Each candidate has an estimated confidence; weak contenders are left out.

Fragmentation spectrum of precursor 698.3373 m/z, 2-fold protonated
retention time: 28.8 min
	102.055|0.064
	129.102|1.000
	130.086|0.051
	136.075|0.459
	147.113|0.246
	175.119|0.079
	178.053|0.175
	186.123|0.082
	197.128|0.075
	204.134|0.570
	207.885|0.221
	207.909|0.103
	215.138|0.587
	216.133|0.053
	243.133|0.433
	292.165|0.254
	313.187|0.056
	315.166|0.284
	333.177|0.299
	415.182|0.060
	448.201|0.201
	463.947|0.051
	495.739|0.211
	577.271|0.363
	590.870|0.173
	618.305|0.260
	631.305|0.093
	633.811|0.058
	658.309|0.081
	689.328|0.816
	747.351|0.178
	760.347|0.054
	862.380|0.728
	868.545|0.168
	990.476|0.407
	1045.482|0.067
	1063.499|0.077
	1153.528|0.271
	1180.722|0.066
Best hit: ELYKDEGIDEGK - almost certain, 99%
Error: +2.5 ppm
Share of listed intensity explained: 86%
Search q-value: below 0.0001
From protein: Sulfurtransferase (RAM_46225, A0A9R0P7P1)
Protein positions: 216-227
Measured neutral mass: 1394.660 Da
Stretches of unproven order: G7-I8
Assigned peaks: {"a1+": 102.055, "y1-H2O+": 129.102, "y1-NH3+": 130.086, "immonium Y": 136.075, "y1+": 147.113, "y2-H2O+": 186.123, "y2+": 204.134, "a2+": 215.138, "b2+": 243.133, "int YK": 292.165, "y3-H2O+": 315.166, "y3+": 333.177, "int DEGI": 415.182, "y4+": 448.201, "y9++": 495.739, "y10++": 577.271, "y6+": 618.305, "b5-H2O+": 631.305, "y11++": 633.811, "precursor-H2O++": 689.328, "y7+": 747.351, "b6-H2O+": 760.347, "y8+": 862.380, "y9+": 990.476, "b9-H2O+": 1045.482, "b9+": 1063.499, "y10+": 1153.528}

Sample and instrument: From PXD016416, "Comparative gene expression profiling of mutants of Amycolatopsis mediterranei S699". The sample was sourced from Amycolatopsis mediterranei S699. Sample details: material: cells. Digested with trypsin. Which instrument? Q Exactive.